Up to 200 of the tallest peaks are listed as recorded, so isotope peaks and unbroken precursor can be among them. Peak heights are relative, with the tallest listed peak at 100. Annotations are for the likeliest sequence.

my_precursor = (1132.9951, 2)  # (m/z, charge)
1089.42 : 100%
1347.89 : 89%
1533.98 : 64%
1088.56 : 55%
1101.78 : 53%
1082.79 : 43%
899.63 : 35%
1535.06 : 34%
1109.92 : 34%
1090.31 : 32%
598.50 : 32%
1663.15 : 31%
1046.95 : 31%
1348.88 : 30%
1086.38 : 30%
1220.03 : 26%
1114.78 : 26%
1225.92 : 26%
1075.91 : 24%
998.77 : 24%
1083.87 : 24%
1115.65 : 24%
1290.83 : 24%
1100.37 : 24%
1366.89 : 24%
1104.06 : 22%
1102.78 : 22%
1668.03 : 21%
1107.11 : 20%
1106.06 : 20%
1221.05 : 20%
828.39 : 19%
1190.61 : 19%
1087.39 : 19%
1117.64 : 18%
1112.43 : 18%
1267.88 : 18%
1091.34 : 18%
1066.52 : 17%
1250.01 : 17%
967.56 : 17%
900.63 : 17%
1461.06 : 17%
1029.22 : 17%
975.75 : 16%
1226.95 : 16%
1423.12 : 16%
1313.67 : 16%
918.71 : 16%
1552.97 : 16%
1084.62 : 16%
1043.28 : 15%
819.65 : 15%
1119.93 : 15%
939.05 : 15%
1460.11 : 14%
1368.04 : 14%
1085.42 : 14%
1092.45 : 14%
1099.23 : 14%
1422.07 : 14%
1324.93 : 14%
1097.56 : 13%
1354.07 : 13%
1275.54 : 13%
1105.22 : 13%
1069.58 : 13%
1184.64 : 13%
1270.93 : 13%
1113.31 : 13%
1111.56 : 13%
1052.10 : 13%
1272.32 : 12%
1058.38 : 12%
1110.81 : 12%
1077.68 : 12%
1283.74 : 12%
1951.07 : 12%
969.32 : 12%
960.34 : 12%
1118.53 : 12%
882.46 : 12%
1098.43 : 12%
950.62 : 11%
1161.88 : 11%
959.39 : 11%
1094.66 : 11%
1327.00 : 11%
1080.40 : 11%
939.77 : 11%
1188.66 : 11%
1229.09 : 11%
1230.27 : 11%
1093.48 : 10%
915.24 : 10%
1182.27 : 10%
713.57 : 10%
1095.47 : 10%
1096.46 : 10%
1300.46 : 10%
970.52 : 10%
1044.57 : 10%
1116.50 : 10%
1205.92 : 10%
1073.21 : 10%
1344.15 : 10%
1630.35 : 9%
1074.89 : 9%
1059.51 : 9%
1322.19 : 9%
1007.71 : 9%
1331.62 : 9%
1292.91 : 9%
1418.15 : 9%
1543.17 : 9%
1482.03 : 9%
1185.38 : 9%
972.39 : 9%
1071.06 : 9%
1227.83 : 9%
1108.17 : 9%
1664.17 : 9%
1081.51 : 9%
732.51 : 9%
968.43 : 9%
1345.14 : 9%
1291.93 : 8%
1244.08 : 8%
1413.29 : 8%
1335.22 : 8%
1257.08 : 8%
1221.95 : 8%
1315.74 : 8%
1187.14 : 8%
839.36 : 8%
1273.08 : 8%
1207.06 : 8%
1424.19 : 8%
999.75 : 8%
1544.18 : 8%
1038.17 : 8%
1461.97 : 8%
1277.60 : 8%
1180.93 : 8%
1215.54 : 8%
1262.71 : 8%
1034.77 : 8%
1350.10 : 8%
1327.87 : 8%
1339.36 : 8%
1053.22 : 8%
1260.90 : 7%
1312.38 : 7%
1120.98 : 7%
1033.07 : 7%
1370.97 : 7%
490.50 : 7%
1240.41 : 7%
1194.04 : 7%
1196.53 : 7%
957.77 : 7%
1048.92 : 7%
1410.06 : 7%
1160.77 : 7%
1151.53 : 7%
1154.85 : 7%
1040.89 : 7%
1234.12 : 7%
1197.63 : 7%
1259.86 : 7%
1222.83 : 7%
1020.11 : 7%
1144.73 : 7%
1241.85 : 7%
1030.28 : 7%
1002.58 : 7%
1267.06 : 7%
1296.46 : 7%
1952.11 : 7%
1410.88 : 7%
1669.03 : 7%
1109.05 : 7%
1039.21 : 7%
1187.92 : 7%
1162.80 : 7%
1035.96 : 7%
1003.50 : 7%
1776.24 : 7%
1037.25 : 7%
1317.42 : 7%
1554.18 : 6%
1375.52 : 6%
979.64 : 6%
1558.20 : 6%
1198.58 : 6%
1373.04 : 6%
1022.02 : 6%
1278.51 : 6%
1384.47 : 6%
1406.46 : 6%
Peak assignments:
ion	m/z
y6	598.50
y7	713.57
y9	899.63
y10	998.77
y12	1290.83
y13	1347.89
y14	1533.98
y15	1663.15
y20(2+)	1075.91
b5	490.50
b7	732.51
b8	918.71
b9	975.75
b12	1366.89
b14	1552.97
b18	1951.07
b9-18	957.77
y10+i	999.75
y12+i	1291.93
y13+i	1348.88
b12+i	1368.04
y14+i	1535.06
y15+i	1664.17
b18+i	1952.11
Peptide: DGSTEIEWGYEVDADPADPAK [confident, 98%]
Molecular formula: C98H141N23O39
Theoretical neutral mass: 2263.9757 Da
Intensity explained: 20%
Measured neutral mass: 2263.976 Da
Order taken from the database: G2-E5, Y10-E11, D13-A14, P16-D18, P19-K21

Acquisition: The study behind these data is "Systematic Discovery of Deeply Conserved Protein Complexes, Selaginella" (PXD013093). Source species: Selaginella moellendorffii. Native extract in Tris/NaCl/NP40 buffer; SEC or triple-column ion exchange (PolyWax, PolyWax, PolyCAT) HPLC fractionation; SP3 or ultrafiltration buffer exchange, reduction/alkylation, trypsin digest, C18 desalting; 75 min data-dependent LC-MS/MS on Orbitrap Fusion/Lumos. The sample: run type: fraction series; material: green tissue; extract: native protein extract, size exclusion chromatography; fraction: SEC fraction 26. Peptides were produced with trypsin as the protease. The spectra were recorded on Orbitrap Fusion Lumos. Fragment m/z values are accurate only to about 0.5.